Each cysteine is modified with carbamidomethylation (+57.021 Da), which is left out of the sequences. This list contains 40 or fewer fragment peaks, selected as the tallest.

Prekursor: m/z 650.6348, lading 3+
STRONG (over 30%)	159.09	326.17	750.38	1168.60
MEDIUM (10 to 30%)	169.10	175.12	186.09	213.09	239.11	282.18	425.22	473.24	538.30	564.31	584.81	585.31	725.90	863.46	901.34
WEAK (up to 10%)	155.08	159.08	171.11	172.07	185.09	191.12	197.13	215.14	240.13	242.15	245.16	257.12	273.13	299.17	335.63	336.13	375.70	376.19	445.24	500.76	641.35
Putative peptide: THDM[Oxidation]NTANWIPDLFMK - fairly high
Chemical formula: C86H128N22O26S2; Monoisotopic mass: 1948.8812 Da; Precursor error: +0.7 ppm; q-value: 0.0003; Protein match: Ribonucleoside-diphosphate reductase (nrdA, Q9I4I1); Location: 478-493; Taxon: Pseudomonas aeruginosa; Measured neutral mass: 1948.883 Da; Order not shown by the fragments: T1-H2, D3-N8, P11-D12, F14-K16
Marked peaks: 159.09 [Imm-W] | 185.09 [internal-PD-CO] | 186.09 [internal-AN] | 213.09 [internal-PD] | 239.11 [b2] | 326.17 [internal-IPD] | 336.13 [b3-H2O] | 375.70 [y6++] | 425.22 [y3] | 473.24 [internal-PDLF] | 538.30 [y4] | 750.38 [y6] | 863.46 [y7] | 901.34 [b8]
Probably co-isolated: AGIGQAPALPAHLADLFER/3 at m/z 649.69, with 175.12 [y1] | 242.15 [b3] | 299.17 [b4] | 564.31 [y4] | 1168.60 [y10]

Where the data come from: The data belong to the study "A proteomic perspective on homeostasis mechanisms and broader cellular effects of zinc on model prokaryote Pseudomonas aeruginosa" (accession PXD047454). Organism: Pseudomonas aeruginosa PAO1. Proteins were subjected to digestion with trypsin. MS used: Q Exactive.